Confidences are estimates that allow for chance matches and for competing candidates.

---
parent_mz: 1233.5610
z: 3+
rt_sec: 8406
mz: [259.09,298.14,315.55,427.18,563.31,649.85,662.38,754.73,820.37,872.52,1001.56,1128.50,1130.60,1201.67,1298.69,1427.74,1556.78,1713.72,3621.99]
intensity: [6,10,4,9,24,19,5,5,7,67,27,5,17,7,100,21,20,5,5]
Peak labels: y12 at 1298.69 | y8 at 872.52 | y9 at 1001.56 | y5 at 563.31 | y13 at 1427.74 | y14 at 1556.78 | y12++ at 649.85 | y10 at 1130.60 | int EPA at 298.14 | int EEPA at 427.18 | b7 at 820.37 | int EE at 259.09 | y6 at 662.38
Interpretation: LISDFEDTDGEGGAYTDNELEEPAEEPLVSSITR (0.90)
Formula: C157H240N38O65 | Calculated monoisotopic mass: 3697.6643 Da | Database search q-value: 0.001 | Taxon: Mus musculus

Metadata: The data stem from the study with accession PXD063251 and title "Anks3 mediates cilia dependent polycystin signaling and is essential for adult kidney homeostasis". The sample under study is from Mus musculus. The sample: strain: Pkd1 flox/flox; Pax8rtTA; TetOCre; material: primary kidney cell culture; extract: anti-Anks3 immunoprecipitate, 75 kDa gel band. Digested with trypsin. Source instrument: Q Exactive Plus.